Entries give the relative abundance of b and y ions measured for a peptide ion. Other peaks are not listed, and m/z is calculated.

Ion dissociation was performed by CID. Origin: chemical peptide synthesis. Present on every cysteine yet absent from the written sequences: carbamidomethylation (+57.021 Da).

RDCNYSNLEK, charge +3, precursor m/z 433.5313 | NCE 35
* 147.113 80 "y_1"
* 195.123 16 "y_3^2+"
* 216.587 58 "b_3^2+"
* 252.145 34 "y_4^2+"
* 272.135 87 "b_2"
* 273.608 73 "b_4^2+"
* 276.155 71 "y_2"
* 295.661 59 "y_5^2+"
* 355.140 506 "b_5^2+"
* 377.193 210 "y_6^2+"
* 389.239 151 "y_3"
* 398.656 199 "b_6^2+"
* 434.214 2 "y_7^2+"
* 455.677 37 "b_7^2+"
* 503.282 334 "y_4"
* 512.219 135 "b_8^2+"
* 514.229 12 "y_8^2+"
* 546.209 379 "b_4"
* 571.743 14 "y_9^2+"
* 576.741 138 "b_9^2+"
* 590.314 999 "y_5"
* 709.272 56 "b_5"
* 753.378 121 "y_6"
* 796.304 4 "b_6"
* 867.421 4 "y_7"
* 910.347 5 "b_7"

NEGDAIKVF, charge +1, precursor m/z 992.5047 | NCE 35
* 301.114 2 "b_3"
* 393.250 96 "y_3"
* 416.141 36 "b_4"
* 487.178 48 "b_5"
* 506.334 28 "y_4"
* 577.371 38 "y_5"
* 600.262 199 "b_6"
* 692.398 18 "y_6"
* 728.357 130 "b_7"
* 749.419 72 "y_7"
* 827.426 999 "b_8"
* 878.462 14 "y_8"

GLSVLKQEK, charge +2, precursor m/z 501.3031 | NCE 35
* 147.113 18 "y_1"
* 171.113 82 "b_2"
* 258.145 131 "b_3"
* 266.658 1 "y_4^2+"
* 276.155 27 "y_2"
* 323.200 39 "y_5^2+"
* 357.213 45 "b_4"
* 363.729 4 "b_7^2+"
* 372.734 102 "y_6^2+"
* 404.214 104 "y_3"
* 416.250 999 "y_7^2+"
* 428.250 6 "b_8^2+"
* 470.297 54 "b_5"
* 472.792 66 "y_8^2+"
* 532.309 321 "y_4"
* 598.392 23 "b_6"
* 645.393 591 "y_5"
* 726.451 74 "b_7"
* 744.461 215 "y_6"
* 831.493 422 "y_7"
* 855.493 127 "b_8"

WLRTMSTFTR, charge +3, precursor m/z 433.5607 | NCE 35
* 175.119 20 "y_1"
* 212.121 16 "y_3^2+"
* 262.645 39 "y_4^2+"
* 276.167 49 "y_2"
* 279.163 7 "b_4^2+"
* 300.171 23 "b_2"
* 306.161 11 "y_5^2+"
* 344.684 61 "b_5^2+"
* 388.200 59 "b_6^2+"
* 422.205 999 "y_7^2+"
* 423.235 190 "y_3"
* 456.272 12 "b_3"
* 500.256 194 "y_8^2+"
* 512.258 45 "b_8^2+"
* 524.283 86 "y_4"
* 556.798 117 "y_9^2+"
* 557.319 86 "b_4"
* 562.781 22 "b_9^2+"
* 611.315 76 "y_5"
* 688.360 35 "b_5"
* 775.392 12 "b_6"
* 876.440 5 "b_7"

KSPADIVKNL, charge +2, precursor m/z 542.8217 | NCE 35
* 216.134 149 "b_2"
* 246.145 256 "y_2"
* 250.129 1 "b_5^2+"
* 313.187 6 "b_3"
* 356.205 29 "b_7^2+"
* 374.240 256 "y_3"
* 384.224 29 "b_4"
* 386.732 7 "y_7^2+"
* 420.253 55 "b_8^2+"
* 435.258 378 "y_8^2+"
* 473.308 188 "y_4"
* 477.274 596 "b_9^2+"
* 478.774 200 "y_9^2+"
* 499.251 270 "b_5"
* 586.392 230 "y_5"
* 612.335 156 "b_6"
* 701.419 87 "y_6"
* 711.404 655 "b_7"
* 772.456 41 "y_7"
* 839.499 960 "b_8"
* 869.509 999 "y_8"
* 953.541 17 "b_9"
* 956.541 647 "y_9"

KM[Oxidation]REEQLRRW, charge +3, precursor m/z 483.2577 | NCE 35
* 205.097 29 "y_1"
* 259.153 10 "y_3^2+"
* 276.138 7 "b_2"
* 281.144 12 "b_4^2+"
* 315.695 29 "y_4^2+"
* 345.666 2 "b_5^2+"
* 361.198 42 "y_2"
* 379.725 999 "y_5^2+"
* 409.695 150 "b_6^2+"
* 432.239 40 "b_3"
* 444.246 825 "y_6^2+"
* 466.237 132 "b_7^2+"
* 508.767 157 "y_7^2+"
* 517.299 18 "y_3"
* 544.287 96 "b_8^2+"
* 561.281 296 "b_4"
* 586.818 161 "y_8^2+"
* 622.338 178 "b_9^2+"
* 630.383 24 "y_4"
* 660.336 50 "y_9^2+"
* 690.324 238 "b_5"
* 758.442 2 "y_5"
* 818.383 5 "b_6"
* 887.485 3 "y_6"
* 1087.568 2 "b_8"

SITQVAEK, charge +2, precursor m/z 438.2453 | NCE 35
* 147.113 16 "y_1"
* 201.123 272 "b_2"
* 276.155 38 "y_2"
* 287.663 1 "y_5^2+"
* 302.171 32 "b_3"
* 338.187 74 "y_6^2+"
* 347.193 39 "y_3"
* 394.729 5 "y_7^2+"
* 446.261 24 "y_4"
* 529.298 19 "b_5"
* 574.320 54 "y_5"
* 600.335 37 "b_6"
* 675.367 999 "y_6"
* 729.378 38 "b_7"
* 788.451 1 "y_7"

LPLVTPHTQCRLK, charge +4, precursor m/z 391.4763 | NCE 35
* 130.602 1 "y_2^2+"
* 147.113 6 "y_1"
* 211.144 47 "b_2"
* 260.197 2 "y_2"
* 269.150 3 "y_6^3+"
* 324.228 5 "b_3"
* 347.187 9 "y_8^3+"
* 379.732 21 "b_7^2+"
* 380.870 21 "y_9^3+"
* 403.221 18 "y_6^2+"
* 413.892 11 "y_10^3+"
* 416.298 2 "y_3"
* 423.297 7 "b_4"
* 430.255 5 "b_8^2+"
* 435.236 13 "b_11^3+"
* 451.587 141 "y_11^3+"
* 471.751 16 "y_7^2+"
* 472.931 25 "b_12^3+"
* 483.938 999 "y_12^3+"
* 494.285 33 "b_9^2+"
* 520.277 57 "y_8^2+"
* 524.344 6 "b_5"
* 570.801 135 "y_9^2+"
* 574.300 1 "b_10^2+"
* 576.329 3 "y_4"
* 620.335 91 "y_10^2+"
* 621.397 30 "b_6"
* 652.351 2 "b_11^2+"
* 676.877 14 "y_11^2+"
* 704.387 2 "y_5"
* 725.403 1 "y_12^2+"
* 758.456 1 "b_7"

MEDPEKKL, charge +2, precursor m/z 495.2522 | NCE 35
* 259.171 2 "y_4^2+"
* 260.197 141 "y_2"
* 261.090 404 "b_2"
* 307.697 147 "y_5^2+"
* 365.211 263 "y_6^2+"
* 365.657 263 "b_6^2+"
* 376.117 687 "b_3"
* 388.292 473 "y_3"
* 429.705 315 "b_7^2+"
* 429.732 315 "y_7^2+"
* 473.170 25 "b_4"
* 517.334 23 "y_4"
* 602.213 335 "b_5"
* 614.387 999 "y_5"
* 729.414 639 "y_6"
* 730.308 292 "b_6"
* 858.403 235 "b_7"
* 858.457 235 "y_7"